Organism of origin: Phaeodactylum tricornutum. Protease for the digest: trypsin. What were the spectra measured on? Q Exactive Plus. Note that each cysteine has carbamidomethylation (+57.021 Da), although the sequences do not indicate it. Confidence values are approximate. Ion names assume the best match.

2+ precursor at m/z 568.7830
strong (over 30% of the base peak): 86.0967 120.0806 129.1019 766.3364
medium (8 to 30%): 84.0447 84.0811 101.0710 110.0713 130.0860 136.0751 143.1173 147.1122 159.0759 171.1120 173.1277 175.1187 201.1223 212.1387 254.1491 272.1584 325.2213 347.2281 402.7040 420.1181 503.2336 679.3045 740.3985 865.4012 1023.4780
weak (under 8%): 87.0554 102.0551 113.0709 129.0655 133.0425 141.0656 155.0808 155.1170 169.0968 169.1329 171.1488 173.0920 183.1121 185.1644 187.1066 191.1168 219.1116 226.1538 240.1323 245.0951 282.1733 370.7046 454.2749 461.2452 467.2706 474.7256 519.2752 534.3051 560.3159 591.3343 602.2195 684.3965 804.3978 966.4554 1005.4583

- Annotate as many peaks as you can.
  y1 +K: 147.1122
y3 +SI: 347.2281
y5 +GD: 519.2752
y6 +C: 679.3045
y7 +S: 766.3364
y8 +V: 865.4012
y9 +T: 966.4554
y10 +G: 1023.4780
b2 +IG: 171.1120
b3 +T: 272.1584
y1-H2O: 129.1019
y1-NH3: 130.0860
y9-H2O++: 474.7256
y10-H2O: 1005.4583
y10-H2O++: 503.2336
b3-H2O: 254.1491
a2: 143.1173
int. GT-H2O: 141.0656
int. GT: 159.0759
int. VS-H2O: 169.0968
int. TV-CO: 173.1277
int. TV-H2O: 183.1121
int. VS: 187.1066
int. TV: 201.1223
int. SCGD: 420.1181
Imm-K-NH3: 84.0811
Imm-L/I: 86.0967
Imm-C(cam): 133.0425

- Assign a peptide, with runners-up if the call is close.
  IGTVSCGDSIK
Match probability: 0.99

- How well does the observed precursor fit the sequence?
  With a calculated m/z of 568.7844, the error comes to -2.5 ppm.

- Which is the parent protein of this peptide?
  phosphoribosylformylglycinamidine synthase (PHATRDRAFT_17772, B7FQE5), residues 967 to 977.

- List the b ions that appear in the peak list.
  b2 and b3.